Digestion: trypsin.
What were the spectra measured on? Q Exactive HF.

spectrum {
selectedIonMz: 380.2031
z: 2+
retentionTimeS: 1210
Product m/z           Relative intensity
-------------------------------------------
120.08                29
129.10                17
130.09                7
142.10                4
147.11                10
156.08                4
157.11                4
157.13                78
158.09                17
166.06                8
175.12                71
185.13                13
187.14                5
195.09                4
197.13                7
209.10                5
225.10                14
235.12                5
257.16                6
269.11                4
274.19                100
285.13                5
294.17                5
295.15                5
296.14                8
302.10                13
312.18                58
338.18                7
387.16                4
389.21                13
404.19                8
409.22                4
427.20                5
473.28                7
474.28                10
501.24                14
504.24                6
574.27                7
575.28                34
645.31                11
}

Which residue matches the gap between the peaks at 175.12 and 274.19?
The spacing of 99.07 matches valine (V), whose residue mass is 99.07.

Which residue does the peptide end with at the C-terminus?
It is arginine (R).

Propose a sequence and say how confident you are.
AIADDVR (99%)

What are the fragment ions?
y1-H2O at 157.11; a2 at 157.13; y1-NH3 at 158.09; y1 at 175.12; b2 at 185.13; y2-NH3 at 257.16; y2 at 274.19; internal ADD at 302.10; y3 at 389.21; y4 at 504.24; y5 at 575.28
Likely interfering peptide: LSHALDPNDR [z=3] - b3 at 338.18; y3 at 404.19; b4 at 409.22; y4 at 501.24